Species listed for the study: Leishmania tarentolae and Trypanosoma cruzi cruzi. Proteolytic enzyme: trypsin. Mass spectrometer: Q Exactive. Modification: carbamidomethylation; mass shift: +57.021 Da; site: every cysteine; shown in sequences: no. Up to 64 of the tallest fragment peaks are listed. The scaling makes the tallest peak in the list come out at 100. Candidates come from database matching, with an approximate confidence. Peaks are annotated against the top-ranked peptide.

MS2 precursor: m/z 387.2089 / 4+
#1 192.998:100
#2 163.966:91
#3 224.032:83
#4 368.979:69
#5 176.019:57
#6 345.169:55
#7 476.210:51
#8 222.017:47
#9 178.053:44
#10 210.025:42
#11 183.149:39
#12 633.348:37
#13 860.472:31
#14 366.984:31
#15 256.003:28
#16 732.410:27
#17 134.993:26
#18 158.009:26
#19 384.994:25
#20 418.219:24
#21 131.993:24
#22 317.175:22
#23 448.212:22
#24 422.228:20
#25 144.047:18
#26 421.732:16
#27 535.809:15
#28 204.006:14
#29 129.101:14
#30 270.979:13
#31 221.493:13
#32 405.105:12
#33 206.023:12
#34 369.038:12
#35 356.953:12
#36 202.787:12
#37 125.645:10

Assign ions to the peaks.
345.169 is b3+, 476.210 is b4+, 633.348 is y5+, 860.472 is y7+, 732.410 is y6+, 418.219 is y3+, 317.175 is y5++, 448.212 is a4+, 422.228 is y7-NH3++, 421.732 is y7-H2O++, 535.809 is y9++

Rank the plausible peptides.
RMGMPIQVSKGWR
Confidence: confident